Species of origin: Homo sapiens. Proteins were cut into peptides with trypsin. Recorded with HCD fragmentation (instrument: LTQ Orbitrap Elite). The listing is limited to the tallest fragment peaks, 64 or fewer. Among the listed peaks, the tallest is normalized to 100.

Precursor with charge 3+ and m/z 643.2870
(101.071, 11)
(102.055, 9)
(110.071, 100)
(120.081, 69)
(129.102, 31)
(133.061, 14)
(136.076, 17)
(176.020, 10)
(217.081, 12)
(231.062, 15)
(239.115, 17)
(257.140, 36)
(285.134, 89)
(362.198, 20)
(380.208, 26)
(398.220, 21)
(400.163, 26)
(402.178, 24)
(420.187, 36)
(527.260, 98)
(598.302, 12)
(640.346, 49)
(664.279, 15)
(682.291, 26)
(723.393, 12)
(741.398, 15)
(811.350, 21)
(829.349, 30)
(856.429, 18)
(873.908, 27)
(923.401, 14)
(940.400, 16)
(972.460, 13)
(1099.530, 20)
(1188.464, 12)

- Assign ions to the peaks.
  110.071 → imm H
527.260 → b4
285.134 → b2
120.081 → imm F
640.346 → b5
420.187 → y3
257.140 → a2
829.349 → y6
873.908 → b14^2
682.291 → y5
400.163 → internal DFH
380.208 → b3-H2O
402.178 → y3-H2O
398.220 → b3
811.350 → y6-H2O
362.198 → b6-H2O^2
856.429 → b7
239.115 → internal HT
136.076 → imm Y
940.400 → y7-NH3
741.398 → b6
664.279 → y5-H2O
231.062 → internal DD
217.081 → internal TD
723.393 → b6-H2O
101.071 → imm Q
102.055 → imm E

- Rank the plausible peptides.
  HFIEITDDQFDFHTY
How sure: 99%
Alternatives: none in contention